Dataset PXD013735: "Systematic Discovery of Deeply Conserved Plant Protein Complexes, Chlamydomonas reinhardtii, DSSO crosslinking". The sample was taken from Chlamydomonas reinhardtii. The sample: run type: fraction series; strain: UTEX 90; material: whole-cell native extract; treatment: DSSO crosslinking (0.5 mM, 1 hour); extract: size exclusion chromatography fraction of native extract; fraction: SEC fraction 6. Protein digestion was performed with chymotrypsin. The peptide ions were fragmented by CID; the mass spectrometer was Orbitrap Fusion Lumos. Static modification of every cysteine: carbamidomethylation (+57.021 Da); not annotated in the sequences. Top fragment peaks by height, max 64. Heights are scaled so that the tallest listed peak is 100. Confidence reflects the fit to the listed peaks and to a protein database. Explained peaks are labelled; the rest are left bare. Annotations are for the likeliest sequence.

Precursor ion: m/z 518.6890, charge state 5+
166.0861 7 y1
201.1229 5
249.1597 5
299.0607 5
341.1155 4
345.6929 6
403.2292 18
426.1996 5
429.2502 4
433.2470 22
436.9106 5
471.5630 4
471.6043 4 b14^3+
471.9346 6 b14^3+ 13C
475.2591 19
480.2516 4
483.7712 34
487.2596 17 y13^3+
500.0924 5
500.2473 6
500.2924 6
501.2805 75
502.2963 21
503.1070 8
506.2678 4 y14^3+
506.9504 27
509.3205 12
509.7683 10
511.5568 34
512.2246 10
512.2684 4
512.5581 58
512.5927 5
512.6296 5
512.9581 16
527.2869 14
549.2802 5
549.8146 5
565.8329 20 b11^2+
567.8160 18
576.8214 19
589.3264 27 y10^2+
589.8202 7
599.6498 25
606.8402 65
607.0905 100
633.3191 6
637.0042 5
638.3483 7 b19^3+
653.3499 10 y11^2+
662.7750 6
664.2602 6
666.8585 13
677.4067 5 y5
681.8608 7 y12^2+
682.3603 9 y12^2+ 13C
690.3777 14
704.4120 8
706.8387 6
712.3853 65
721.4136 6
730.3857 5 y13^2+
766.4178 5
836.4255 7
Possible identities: {"TM(ox)KAAKILVTGPGQGRESAIREIF": "fairly confident, 90%"}
Elemental formula: C113H193N33O34S; Cleavages seen: 7 of 23; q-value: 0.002; Protein match: Small ribosomal subunit protein uS11c (rps11, Q7YKX3); Position in protein: 79-102; Neutral mass: 2588.409 Da